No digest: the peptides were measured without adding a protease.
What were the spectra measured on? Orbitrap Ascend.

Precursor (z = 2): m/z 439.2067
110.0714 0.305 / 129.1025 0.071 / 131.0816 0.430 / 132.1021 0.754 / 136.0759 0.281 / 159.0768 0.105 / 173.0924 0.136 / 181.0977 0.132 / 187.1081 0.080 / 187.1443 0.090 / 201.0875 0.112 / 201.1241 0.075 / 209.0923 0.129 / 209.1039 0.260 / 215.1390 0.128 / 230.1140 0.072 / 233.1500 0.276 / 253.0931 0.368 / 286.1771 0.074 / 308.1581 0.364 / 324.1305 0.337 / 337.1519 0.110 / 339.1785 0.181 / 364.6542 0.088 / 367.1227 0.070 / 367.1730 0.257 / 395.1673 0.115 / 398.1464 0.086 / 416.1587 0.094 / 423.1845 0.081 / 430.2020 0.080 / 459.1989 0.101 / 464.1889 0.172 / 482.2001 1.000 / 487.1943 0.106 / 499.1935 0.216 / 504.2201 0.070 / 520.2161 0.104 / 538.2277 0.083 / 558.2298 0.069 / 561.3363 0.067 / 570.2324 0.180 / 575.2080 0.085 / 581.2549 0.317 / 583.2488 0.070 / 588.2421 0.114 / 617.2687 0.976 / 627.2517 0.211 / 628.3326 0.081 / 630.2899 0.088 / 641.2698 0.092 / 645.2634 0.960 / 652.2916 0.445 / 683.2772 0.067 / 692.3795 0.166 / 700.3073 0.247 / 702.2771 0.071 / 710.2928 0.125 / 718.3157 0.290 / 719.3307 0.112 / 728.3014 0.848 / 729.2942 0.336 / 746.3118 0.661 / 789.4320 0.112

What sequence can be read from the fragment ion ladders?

A precursor at m/z 439.2067 with charge 2+ means a neutral mass of 876.399 Da.

From a start of water plus a proton (19.018), the y ions read from the C-terminal end:
y1 132.1021: +113.0843 = L/I
y2 233.1500: +101.0479 = T
y 719.3307: +486.1807 = a gap that this step does not resolve
Subtracting the last y ion from MH+: 158.08 = a gap that may be A + S, or G + T (this step gives no order)

b ions, from the N-terminus, starting at a proton (1.007):
b2 159.0768: +158.0695 = a gap that may be A + S, or G + T (this step gives no order)
b3 230.1140: +71.0372 = A
b4 367.1730: +137.0590 = H
b5 482.2001: +115.0271 = D
b6 645.2634: +163.0633 = Y
b7 746.3118: +101.0484 = T
Subtracting water and the last b ion from MH+: 113.08 = L/I

These steps get as far as [158.0695 Da]AHDYTL, leaving the gaps open. Any L could be I.

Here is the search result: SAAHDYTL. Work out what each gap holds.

The gap of 158.0695 is SA, calculated 158.069.
Peptide mass: 876.398 Da (calculated).

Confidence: 99%
Fragment ions: 482.2001 = b5 | 617.2687 = a6 | 645.2634 = b6 | 728.3014 = b7-H2O | 132.1021 = y1 | 746.3118 = b7 | 131.0816 = a2 | 253.0931 = internal HD | 324.1305 = internal AHD | 110.0714 = imm. H | 718.3157 = a7 | 136.0759 = imm. Y | 233.1500 = y2 | 209.1039 = internal AH | 367.1730 = b4 | 627.2517 = b6-H2O | 339.1785 = a4 | 464.1889 = b5-H2O | 215.1390 = y2-H2O | 395.1673 = internal AAHD | 719.3307 = y6 | 487.1943 = internal AHDY | 159.0768 = b2 | 416.1587 = internal HDY | 630.2899 = y5-H2O | 364.6542 = b7-H2O 2+ | 430.2020 = parent-H2O 2+ | 230.1140 = b3